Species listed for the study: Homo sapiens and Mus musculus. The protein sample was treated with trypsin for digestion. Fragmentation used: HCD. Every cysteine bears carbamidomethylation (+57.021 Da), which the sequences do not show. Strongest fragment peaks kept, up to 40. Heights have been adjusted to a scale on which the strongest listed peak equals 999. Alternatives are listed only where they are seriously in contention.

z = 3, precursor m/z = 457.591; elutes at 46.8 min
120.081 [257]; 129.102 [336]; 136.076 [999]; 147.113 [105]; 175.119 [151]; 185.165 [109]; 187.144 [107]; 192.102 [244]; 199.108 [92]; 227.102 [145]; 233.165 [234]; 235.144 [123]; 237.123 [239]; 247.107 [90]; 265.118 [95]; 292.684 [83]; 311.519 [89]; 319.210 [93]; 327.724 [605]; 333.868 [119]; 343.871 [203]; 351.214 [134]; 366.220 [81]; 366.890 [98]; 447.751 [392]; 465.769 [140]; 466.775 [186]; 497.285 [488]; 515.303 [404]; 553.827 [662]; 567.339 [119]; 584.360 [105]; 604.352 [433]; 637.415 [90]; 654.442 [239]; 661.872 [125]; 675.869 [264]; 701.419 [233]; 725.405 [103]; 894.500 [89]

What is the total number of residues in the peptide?
11 amino acid residues.

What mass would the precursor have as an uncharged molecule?
1369.751 Da. Working: subtract the proton mass 1.00728 from the m/z, then multiply by 3.

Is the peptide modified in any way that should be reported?
Negative.

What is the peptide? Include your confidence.
YTIVYFPVRGR (high)

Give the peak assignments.
120.08: imm F | 136.08: imm Y | 175.12: y1 | 237.12: a2 | 247.11: b2-H2O | 265.12: b2 | 292.68: y5²⁺ | 366.22: y6²⁺ | 447.75: y7²⁺ | 497.29: y8²⁺ | 553.83: y9²⁺ | 567.34: y5-NH3 | 584.36: y5 | 604.35: y10²⁺ | 894.50: y7

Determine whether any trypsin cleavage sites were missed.
The number of missed sites is 1: after R9.